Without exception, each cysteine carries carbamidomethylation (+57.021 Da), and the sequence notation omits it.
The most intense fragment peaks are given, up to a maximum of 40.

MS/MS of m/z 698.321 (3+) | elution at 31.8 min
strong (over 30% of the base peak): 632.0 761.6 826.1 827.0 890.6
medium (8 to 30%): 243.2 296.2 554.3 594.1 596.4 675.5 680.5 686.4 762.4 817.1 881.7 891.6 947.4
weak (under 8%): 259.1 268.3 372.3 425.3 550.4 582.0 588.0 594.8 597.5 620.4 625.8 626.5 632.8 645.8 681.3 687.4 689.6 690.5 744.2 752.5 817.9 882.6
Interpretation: EALEEN(+0.98)GSAFEHEVEVFR, 0.95
Modified residues: deamidation on N6; Elemental formula: C91H133N23O34; Share of listed intensity explained: 68%; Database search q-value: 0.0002; Measured neutral mass: 2091.941 Da
Assigned peaks: 550.4 y4, 596.4 y9^2, 675.5 y11^2, 761.6 y13^2, 826.1 y14^2, 890.6 y15^2, 594.1 y15^3, 947.4 y16^2, 744.2 b7, 752.5 y13-H2O^2, 817.1 y14-H2O^2, 881.7 y15-H2O^2, 296.2 b3-H2O, 425.3 b4-H2O, 554.3 b5-H2O, 632.0 y10^2 or y16^3

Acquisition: In terms of species, the sample is from Eubacterium limosum. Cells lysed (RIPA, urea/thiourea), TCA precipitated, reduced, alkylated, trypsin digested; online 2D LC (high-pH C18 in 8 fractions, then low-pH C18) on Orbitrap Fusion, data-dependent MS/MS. Recorded for this sample: strain: ATCC 8486; genome: CP019962.1; material: cells; treatment: gamma-butyrobetaine as growth substrate; dose: 50 mM; medium: defined anaerobic low salt medium. Proteolysis was carried out with trypsin. Data were collected on Orbitrap Fusion. Low-resolution MS/MS; allow 0.5 m/z on fragment masses.